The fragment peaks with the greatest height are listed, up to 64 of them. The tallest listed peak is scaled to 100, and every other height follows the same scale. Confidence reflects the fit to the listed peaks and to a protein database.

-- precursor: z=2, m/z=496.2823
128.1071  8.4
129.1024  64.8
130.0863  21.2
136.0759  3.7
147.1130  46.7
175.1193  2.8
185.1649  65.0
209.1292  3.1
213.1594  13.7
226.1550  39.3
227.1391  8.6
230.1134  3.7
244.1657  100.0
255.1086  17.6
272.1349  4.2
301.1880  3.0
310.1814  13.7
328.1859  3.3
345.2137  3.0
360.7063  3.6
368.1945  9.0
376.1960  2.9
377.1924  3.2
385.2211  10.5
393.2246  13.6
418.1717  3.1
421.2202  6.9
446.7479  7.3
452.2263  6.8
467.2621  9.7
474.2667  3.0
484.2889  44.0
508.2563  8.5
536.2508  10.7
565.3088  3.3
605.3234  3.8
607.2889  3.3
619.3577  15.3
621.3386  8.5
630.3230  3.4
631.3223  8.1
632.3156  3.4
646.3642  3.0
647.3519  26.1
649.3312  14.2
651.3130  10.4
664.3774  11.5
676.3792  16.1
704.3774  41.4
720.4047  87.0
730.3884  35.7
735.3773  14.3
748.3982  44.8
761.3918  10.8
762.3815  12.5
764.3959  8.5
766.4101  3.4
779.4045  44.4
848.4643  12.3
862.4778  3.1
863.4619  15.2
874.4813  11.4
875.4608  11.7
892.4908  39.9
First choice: VLDRYTPK, probability 99%
Mods: none; Molecular formula: C45H74N12O13; Calculated mass: 990.5498 Da; Mass error: +0.2 ppm; Share of listed intensity explained: 74%; Backbone bonds with an ion: 7 of 7; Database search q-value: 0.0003; Precursor neutral mass: 990.550 Da; Residues whose order the peaks leave open: none
Fragment annotation: 244.17 is y2, 720.40 is a6, 185.16 is a2, 129.10 is y1-H2O, 147.11 is y1, 748.40 is b6, 779.40 is y6, 484.29 is b4, 892.49 is y7, 226.16 is y2-H2O, 730.39 is b6-H2O, 647.35 is b5, 130.09 is y1-NH3, 619.36 is a5, 213.16 is b2, 762.38 is y6-NH3, 875.46 is y7-NH3, 664.38 is y5, 874.48 is y7-H2O, 761.39 is y6-H2O, 385.22 is int LDR, 467.26 is b4-NH3, 227.14 is y2-NH3, 446.75 is y7 2+, 421.22 is int RYT, 272.13 is int DR, 136.08 is immonium Y, 630.32 is b5-NH3, 328.19 is b3, 646.36 is y5-H2O, 345.21 is y3

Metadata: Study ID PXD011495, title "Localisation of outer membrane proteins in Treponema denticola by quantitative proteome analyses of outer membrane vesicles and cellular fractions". The sample was prepared from Treponema denticola ATCC 35405. Recorded for this sample: strain: ATCC 35405. Proteolysis was carried out with trypsin. Instrument: Q Exactive, HCD.